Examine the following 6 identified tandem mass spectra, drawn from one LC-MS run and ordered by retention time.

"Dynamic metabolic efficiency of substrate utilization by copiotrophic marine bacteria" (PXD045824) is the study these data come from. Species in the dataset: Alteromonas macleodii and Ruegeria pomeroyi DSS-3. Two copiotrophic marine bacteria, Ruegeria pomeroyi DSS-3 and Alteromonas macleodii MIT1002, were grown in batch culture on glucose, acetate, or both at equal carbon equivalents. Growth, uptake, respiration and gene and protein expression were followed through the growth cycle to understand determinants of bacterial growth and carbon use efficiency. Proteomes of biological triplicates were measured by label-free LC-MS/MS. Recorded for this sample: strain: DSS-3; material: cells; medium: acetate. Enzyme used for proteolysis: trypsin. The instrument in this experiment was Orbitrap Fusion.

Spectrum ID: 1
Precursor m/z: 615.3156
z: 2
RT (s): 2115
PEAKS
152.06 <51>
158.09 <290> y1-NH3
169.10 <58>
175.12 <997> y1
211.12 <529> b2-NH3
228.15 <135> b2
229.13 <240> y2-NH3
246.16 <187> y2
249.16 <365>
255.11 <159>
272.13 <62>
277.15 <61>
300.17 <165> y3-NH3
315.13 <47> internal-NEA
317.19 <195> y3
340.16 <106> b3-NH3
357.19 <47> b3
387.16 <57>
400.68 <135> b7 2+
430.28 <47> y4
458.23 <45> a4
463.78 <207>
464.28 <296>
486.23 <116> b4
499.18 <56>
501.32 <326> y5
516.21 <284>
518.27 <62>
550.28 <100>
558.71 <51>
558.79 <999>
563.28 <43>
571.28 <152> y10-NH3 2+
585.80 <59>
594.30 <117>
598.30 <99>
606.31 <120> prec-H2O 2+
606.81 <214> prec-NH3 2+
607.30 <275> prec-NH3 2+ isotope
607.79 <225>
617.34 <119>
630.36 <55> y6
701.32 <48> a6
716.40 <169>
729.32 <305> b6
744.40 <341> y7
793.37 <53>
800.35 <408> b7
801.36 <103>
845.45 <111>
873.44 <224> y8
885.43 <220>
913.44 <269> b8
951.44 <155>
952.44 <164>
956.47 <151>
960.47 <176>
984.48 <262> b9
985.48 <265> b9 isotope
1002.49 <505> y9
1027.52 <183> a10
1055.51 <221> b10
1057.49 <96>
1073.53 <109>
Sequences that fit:
1) AREENEALAAR: 99%

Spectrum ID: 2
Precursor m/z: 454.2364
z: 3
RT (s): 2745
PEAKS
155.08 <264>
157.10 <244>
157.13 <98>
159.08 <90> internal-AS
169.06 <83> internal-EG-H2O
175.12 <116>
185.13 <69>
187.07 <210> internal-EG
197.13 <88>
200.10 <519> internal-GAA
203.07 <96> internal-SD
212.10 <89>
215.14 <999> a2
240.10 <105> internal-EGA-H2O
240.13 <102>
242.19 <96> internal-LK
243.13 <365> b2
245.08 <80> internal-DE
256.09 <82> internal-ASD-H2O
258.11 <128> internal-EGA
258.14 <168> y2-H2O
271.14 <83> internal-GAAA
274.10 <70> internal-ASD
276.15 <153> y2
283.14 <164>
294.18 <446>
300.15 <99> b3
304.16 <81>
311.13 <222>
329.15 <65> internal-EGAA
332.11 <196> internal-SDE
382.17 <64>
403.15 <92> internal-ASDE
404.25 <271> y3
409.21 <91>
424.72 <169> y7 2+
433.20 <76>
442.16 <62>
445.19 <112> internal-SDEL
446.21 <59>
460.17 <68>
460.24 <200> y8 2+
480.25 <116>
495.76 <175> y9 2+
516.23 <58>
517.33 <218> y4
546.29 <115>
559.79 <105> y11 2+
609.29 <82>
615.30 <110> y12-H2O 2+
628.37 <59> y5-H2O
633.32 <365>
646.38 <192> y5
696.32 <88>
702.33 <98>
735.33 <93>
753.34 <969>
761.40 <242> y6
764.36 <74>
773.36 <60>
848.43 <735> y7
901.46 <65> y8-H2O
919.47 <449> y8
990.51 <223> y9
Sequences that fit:
1) LEGAAASDELKEK: 99%
Probable co-eluting peptide: GVGSEADFK [z=2] - b2 = 157.10, y2 = 294.18, y3 = 409.21, y4 = 480.25, y5 = 609.29, y6 = 696.32, y7 = 753.34

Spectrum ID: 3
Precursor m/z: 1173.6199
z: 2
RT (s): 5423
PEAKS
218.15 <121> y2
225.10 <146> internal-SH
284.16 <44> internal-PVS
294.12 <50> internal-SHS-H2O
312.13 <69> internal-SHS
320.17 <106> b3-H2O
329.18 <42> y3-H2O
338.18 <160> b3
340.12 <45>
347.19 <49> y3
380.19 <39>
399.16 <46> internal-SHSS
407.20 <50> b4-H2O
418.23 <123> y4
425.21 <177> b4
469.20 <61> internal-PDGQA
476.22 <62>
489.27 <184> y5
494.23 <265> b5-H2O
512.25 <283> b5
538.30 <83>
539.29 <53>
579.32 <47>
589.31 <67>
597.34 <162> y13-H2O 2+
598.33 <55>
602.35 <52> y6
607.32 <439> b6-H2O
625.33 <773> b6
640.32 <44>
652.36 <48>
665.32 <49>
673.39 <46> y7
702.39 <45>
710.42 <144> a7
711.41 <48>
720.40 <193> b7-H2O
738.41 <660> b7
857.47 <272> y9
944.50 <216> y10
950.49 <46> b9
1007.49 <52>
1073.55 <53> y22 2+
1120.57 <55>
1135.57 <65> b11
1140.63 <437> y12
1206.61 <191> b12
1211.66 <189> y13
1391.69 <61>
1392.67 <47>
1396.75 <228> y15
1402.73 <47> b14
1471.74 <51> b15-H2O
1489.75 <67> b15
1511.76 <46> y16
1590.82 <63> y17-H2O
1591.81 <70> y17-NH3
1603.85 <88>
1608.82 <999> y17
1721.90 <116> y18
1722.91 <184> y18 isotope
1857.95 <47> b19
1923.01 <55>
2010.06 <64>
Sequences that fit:
1) ISHSSLLPDGQAPVSPSAIAAEAK: 99%

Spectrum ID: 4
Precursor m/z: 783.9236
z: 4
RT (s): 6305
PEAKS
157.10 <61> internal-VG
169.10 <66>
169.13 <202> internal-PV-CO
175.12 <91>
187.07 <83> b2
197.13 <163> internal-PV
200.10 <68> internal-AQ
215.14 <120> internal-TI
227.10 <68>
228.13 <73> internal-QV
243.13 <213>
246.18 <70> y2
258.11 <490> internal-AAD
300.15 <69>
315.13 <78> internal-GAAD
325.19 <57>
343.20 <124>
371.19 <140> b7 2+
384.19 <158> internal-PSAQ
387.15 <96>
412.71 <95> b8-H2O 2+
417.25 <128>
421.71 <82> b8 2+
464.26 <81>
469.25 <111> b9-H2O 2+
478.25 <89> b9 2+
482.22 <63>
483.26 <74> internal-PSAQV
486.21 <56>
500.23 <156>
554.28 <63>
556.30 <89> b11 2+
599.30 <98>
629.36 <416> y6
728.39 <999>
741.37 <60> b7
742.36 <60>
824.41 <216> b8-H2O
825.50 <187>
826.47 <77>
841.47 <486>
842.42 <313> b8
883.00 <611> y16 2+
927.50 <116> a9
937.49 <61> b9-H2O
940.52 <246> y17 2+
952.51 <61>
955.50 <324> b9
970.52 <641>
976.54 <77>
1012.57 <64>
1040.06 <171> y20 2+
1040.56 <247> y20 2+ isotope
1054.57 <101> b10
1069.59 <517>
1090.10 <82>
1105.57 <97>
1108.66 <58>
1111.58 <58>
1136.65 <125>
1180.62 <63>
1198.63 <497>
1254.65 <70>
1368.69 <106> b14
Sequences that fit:
1) EGGRLPMTIVGAADPVPVRYEVPVPSAQVK: 90%

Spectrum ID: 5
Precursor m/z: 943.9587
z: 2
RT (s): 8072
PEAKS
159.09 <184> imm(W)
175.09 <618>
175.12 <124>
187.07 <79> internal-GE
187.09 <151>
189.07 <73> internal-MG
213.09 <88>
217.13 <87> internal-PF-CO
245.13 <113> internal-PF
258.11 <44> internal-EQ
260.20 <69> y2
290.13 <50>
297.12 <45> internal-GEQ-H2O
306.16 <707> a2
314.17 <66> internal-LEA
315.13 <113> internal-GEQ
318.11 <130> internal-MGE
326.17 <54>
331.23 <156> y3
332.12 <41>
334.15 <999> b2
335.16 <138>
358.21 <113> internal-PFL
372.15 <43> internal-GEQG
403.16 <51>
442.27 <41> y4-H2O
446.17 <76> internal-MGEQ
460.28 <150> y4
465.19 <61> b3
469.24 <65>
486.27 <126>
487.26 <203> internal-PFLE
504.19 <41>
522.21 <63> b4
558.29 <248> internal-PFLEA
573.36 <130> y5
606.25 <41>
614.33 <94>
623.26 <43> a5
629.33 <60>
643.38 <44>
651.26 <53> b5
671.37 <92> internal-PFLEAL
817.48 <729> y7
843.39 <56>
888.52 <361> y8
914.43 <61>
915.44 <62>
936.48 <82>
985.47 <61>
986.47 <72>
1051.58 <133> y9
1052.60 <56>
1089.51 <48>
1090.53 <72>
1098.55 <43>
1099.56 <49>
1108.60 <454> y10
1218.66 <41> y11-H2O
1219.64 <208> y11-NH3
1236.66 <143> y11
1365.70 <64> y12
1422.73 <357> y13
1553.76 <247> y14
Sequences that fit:
1) FWMGEQGYAPFLEALK: 99%

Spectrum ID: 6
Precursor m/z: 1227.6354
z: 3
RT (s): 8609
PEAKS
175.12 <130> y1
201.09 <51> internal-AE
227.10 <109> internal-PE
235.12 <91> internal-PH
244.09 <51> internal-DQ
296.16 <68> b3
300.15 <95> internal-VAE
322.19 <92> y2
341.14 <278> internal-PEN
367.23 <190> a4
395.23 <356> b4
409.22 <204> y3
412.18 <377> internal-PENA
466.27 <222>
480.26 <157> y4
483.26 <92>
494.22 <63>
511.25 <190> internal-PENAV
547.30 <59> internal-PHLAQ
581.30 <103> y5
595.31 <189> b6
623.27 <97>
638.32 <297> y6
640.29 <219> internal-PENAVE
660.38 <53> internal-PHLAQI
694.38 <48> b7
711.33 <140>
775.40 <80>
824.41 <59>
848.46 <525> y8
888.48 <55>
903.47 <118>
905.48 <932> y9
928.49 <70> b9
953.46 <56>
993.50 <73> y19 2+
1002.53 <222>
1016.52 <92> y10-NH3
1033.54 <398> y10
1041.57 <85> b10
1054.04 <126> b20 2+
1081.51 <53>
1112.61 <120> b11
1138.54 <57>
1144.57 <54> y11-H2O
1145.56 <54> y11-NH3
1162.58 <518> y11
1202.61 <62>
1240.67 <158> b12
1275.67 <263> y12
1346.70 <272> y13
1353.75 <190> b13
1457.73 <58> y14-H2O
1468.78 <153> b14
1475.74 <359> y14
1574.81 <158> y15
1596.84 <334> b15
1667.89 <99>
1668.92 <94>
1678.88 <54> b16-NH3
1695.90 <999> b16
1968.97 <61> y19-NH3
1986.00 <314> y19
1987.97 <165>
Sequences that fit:
1) (pyro)-QALVAEVPHLAQIDQVPENAVEALEQGPLGTASFR: 99%